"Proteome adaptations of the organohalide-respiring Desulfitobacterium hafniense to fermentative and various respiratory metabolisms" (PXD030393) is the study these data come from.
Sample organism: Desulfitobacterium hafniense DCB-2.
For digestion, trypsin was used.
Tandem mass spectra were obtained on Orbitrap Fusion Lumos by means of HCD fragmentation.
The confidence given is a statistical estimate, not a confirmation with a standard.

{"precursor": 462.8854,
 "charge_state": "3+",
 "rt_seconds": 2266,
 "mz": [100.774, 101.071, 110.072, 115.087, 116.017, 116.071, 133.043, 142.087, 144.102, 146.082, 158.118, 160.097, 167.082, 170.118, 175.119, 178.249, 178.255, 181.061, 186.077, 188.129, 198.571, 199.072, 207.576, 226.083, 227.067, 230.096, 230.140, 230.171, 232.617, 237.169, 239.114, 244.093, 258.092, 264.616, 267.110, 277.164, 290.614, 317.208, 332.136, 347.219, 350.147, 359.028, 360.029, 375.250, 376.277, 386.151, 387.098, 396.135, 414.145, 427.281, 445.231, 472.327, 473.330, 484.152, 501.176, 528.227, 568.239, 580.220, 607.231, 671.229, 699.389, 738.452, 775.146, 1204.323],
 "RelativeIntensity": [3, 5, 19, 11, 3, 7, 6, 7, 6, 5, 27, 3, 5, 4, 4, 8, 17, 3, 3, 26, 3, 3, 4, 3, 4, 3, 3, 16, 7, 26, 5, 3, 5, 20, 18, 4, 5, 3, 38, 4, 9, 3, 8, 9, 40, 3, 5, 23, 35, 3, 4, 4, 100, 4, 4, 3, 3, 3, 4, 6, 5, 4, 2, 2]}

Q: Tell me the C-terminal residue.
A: Lysine (K)

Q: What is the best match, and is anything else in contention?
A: HEM[Oxidation]PC[Carbamidomethyl]QDPK[TMT6plex]
Conf.: near certain
Runners-up: none in contention

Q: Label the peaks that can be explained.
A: [(376.277, "y1"), (473.330, "y2"), (237.169, "y2++"), (267.110, "b2"), (414.145, "b3"), (207.576, "b3++"), (671.229, "b5"), (699.389, "y4-NH3"), (350.147, "b3-CH4SO"), (396.135, "b3-H2O"), (198.571, "b3-H2O++"), (607.231, "b5-CH4SO"), (239.114, "a2"), (386.151, "a3"), (230.096, "PC[Carbamidomethyl]-CO internal"), (244.093, "QD internal"), (258.092, "PC[Carbamidomethyl] internal"), (501.176, "PC[Carbamidomethyl]QD internal"), (101.071, "Q immonium"), (110.072, "H immonium"), (133.043, "C(cam) immonium"), (230.171, "tag ion")]

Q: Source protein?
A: Glutamate synthase (NADPH), homotetrameric (Dhaf_3501, B8FQ58), residues 8 to 16.

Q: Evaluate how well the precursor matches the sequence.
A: m/z (calc) = 462.8830; error = +5.3 ppm.

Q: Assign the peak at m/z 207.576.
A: It is b3++ at m/z 207.576: the first 3 residues (HEM), charge 2+.

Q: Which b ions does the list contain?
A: b2, b3 and b5.